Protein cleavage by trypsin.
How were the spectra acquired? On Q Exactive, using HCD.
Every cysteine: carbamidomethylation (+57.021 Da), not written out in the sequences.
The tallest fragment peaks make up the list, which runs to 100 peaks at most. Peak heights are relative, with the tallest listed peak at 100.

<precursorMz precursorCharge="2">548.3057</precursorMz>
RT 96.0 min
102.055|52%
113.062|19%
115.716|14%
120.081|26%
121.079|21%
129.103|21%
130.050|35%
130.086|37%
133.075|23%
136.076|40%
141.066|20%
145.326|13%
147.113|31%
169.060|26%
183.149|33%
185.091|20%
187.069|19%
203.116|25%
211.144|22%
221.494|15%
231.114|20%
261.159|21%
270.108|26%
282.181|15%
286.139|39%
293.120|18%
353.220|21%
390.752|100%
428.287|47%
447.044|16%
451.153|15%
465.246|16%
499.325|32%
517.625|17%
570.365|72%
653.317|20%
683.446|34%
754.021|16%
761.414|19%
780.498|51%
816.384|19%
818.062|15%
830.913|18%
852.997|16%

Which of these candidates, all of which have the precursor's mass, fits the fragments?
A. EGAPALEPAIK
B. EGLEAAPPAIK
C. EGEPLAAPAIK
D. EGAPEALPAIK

It is C, EGEPLAAPAIK. b and y ions with a match: 3 for A, 3 for B, 8 for C and 3 for D.

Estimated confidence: near certain
Peak annotations: [(102.06, "a1"), (129.10, "y1-H2O"), (130.09, "y1-NH3"), (147.11, "y1"), (169.06, "b2-H2O"), (183.15, "internal-PL-CO"), (187.07, "b2"), (211.14, "internal-PL"), (282.18, "internal-PLA"), (353.22, "internal-PLAA"), (390.75, "y8++"), (428.29, "y4"), (499.33, "y5"), (570.37, "y6"), (683.45, "y7"), (780.50, "y8")]